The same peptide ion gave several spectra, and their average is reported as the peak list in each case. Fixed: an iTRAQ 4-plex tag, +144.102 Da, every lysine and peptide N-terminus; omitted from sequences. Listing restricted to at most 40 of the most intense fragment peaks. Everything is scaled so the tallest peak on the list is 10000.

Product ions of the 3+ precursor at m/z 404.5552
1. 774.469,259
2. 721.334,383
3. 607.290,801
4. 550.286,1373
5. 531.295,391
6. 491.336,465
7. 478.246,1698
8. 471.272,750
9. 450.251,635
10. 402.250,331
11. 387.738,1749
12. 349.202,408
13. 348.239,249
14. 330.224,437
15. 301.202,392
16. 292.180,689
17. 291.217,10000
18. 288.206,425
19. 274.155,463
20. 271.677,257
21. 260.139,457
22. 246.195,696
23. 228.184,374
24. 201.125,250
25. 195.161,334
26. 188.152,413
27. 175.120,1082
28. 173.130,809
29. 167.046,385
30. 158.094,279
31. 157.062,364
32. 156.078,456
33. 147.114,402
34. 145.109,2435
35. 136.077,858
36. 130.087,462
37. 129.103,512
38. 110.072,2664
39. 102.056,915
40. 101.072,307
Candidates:
1. FGEENSLK (very high, 99%)
Explained intensity: 53% | Cleavages seen: 6 of 7 | Order not shown by the fragments: S6-L7
Identified fragments:
102.056  immonium E
145.109  intact tag
173.130  SL-CO internal
201.125  SL internal
291.217  y1
292.180  b1
349.202  b2
450.251  a3
478.246  b3
491.336  y3
607.290  b4
721.334  b5

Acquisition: The sample was obtained from Plasmodium falciparum. Acquired with HCD fragmentation.